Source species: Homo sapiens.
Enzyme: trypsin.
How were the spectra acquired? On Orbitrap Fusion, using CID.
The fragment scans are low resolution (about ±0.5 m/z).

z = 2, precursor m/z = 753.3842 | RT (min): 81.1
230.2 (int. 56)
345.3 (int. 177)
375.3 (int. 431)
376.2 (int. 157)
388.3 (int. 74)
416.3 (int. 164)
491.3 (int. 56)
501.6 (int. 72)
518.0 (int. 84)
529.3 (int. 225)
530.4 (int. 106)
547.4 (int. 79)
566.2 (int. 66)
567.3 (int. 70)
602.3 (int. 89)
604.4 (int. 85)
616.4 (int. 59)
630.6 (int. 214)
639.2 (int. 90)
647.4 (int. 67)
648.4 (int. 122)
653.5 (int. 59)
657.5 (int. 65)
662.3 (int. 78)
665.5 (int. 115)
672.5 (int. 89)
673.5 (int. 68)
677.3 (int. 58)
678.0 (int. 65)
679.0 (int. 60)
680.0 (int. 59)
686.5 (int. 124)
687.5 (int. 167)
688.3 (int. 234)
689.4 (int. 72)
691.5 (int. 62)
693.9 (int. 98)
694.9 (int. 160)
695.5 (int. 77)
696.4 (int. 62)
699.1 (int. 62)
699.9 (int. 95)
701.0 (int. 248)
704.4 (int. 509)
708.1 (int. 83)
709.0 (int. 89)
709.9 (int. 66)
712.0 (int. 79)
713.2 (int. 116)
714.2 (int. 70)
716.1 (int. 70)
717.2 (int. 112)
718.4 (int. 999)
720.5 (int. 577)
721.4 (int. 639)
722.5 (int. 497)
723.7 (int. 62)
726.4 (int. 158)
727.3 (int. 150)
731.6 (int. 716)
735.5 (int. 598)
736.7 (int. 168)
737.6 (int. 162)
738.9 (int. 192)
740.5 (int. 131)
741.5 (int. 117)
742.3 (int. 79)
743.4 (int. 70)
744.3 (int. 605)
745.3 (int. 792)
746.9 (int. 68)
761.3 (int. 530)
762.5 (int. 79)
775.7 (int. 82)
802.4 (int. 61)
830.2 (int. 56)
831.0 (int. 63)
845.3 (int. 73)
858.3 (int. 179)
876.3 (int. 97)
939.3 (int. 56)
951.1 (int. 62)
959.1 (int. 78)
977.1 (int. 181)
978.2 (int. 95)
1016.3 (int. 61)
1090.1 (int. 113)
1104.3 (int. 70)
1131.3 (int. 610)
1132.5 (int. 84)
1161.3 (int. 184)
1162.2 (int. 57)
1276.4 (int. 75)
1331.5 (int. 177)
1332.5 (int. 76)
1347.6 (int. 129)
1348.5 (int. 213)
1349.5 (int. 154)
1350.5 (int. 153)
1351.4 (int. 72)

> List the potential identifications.
[+229.1629]-DALTDLTGDAER, almost certain, 99%

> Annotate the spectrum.
| m/z | ion |
|---|---|
| 345.3 | b1 |
| 375.3 | y3 |
| 376.2 | y3 iso1 |
| 416.3 | b2 |
| 529.3 | b3 |
| 530.4 | b3 iso1 |
| 602.3 | a4 |
| 648.4 | y6 |
| 717.2 | a5 |
| 744.3 | precursor-H2O^2 |
| 745.3 | b5 |
| 761.3 | y7 |
| 762.5 | y7 iso1 |
| 858.3 | b6 |
| 876.3 | y8 |
| 977.1 | y9 |
| 978.2 | y9 iso1 |
| 1016.3 | b8 |
| 1131.3 | b9 |
| 1132.5 | b9 iso1 |
| 1161.3 | y11 |
| 1162.2 | y11 iso1 |
| 1331.5 | b11 |
| 1332.5 | b11 iso1 |

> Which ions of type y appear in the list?
y3, y6, y7, y8, y9 and y11.

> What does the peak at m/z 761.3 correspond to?
m/z 761.3: y7, the last 7 residues (LTGDAER), charge 1+.

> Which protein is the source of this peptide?
Diacylglycerol lipase-alpha (DAGLA, Q9Y4D2), residues 405 to 416.

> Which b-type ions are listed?
b1, b2, b3, b5, b6, b8, b9 and b11.